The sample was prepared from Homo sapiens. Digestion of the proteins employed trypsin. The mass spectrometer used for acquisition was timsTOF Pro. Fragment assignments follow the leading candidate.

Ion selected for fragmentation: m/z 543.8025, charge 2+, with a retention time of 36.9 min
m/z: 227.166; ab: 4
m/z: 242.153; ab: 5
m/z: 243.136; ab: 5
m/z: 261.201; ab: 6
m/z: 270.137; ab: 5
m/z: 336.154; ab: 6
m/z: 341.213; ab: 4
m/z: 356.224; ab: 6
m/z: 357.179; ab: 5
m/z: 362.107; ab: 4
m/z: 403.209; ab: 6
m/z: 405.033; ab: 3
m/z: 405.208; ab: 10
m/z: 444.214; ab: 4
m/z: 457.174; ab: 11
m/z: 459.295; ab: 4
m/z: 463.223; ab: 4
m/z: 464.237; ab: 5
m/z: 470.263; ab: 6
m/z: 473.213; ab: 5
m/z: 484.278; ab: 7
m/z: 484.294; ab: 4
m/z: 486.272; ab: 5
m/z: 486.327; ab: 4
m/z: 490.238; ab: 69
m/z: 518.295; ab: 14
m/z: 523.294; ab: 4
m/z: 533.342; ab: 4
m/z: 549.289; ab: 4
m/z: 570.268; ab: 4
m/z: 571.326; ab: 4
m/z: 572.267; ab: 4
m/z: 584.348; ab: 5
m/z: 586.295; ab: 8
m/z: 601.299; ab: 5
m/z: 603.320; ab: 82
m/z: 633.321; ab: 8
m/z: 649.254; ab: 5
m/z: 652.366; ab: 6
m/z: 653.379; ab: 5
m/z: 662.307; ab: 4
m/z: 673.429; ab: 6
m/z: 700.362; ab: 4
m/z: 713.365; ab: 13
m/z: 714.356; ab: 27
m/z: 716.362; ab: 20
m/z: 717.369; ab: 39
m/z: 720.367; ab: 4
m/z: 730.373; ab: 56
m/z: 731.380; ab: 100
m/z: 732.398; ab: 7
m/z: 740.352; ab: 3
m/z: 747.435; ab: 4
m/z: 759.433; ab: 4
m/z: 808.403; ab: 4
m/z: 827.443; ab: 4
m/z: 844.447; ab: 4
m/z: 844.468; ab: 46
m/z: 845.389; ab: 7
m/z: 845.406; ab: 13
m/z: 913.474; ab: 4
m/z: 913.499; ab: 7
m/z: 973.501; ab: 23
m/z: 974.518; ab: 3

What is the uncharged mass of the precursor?
1085.590 Da; that is (m/z − 1.00728) times 2.

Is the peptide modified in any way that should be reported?
Nope.

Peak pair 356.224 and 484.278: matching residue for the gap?
Delta = 128.054; match: glutamine (Q) (residue mass 128.059).

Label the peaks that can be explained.
ion	m/z
y3	403.21
y4	490.24
y5	603.32
y6	731.38
y7	844.47
y8	973.50
b2	243.14
b3	356.22
b4	484.28
y4-NH3	473.21
y5-NH3	586.30
y6-H2O	713.37
y6-NH3	714.36
y7-NH3	827.44

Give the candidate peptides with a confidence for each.
LELQISNNR - firm

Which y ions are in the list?
y3, y4, y5, y6, y7 and y8.

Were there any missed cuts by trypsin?
No site was missed.